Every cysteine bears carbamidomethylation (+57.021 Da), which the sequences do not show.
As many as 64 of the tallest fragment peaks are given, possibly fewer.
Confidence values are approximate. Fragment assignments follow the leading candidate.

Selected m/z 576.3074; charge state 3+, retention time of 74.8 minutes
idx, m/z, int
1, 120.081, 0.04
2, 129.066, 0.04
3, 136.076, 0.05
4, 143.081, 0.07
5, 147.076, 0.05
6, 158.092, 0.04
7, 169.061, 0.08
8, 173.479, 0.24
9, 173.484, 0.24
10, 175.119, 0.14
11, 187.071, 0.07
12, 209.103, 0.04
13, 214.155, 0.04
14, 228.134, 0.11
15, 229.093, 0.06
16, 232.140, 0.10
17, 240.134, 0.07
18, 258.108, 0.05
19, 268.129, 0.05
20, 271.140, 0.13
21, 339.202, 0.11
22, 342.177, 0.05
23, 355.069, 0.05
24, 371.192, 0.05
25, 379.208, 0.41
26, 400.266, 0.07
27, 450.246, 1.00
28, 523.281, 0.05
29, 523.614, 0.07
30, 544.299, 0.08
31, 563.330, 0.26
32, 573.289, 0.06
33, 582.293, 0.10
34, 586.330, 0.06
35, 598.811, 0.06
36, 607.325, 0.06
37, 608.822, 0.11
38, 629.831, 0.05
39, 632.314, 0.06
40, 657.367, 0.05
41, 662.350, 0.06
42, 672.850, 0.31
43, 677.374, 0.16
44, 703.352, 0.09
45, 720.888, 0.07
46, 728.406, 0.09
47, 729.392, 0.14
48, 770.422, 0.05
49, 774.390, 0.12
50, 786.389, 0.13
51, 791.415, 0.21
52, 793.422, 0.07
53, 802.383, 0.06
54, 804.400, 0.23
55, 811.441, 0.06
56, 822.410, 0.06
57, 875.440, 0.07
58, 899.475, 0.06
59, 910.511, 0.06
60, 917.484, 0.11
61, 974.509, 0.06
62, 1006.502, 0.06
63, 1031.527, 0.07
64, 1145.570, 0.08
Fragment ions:
immonium F	120.081
y_1-NH3	158.092
b_2-H2O	169.061
y_1	175.119
b_2	187.071
int. HA	209.103
int. VQ	228.134
int. NN	229.093
y_2	232.140
b_3-H2O	268.129
int. INN	342.177
y_3	379.208
y_4	450.246
y_5	563.330
b_11-H2O(2+)	573.289
b_11(2+)	582.293
y_11-NH3(2+)	598.811
y_11(2+)	607.325
b_12-H2O(2+)	629.831
b_6-H2O	632.314
y_12-H2O(2+)	662.350
y_6	677.374
b_7-H2O	703.352
y_13(2+)	720.888
y_14(2+)	770.422
y_7-NH3	774.390
y_7	791.415
b_8-H2O	804.400
b_8	822.410
b_9-H2O	917.484
b_10-H2O	1031.527
b_11-H2O	1145.570
Rank 1: EGVVQHATINNLAFGR at M+1 (0.90)
Modifications: none
Intensity explained: 59%
Backbone bonds with an ion: 11 of 15
Residues whose order the peaks leave open: E1-G2, V4-Q5, H6-T8

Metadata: Origin (species): Chlamydomonas reinhardtii. Recorded for this sample: material: soluble secretome of mating gametes; extract: SDS-PAGE gel slice, tryptic digest. The digestion used trypsin. Spectra from Orbitrap Fusion, fragmentation method HCD.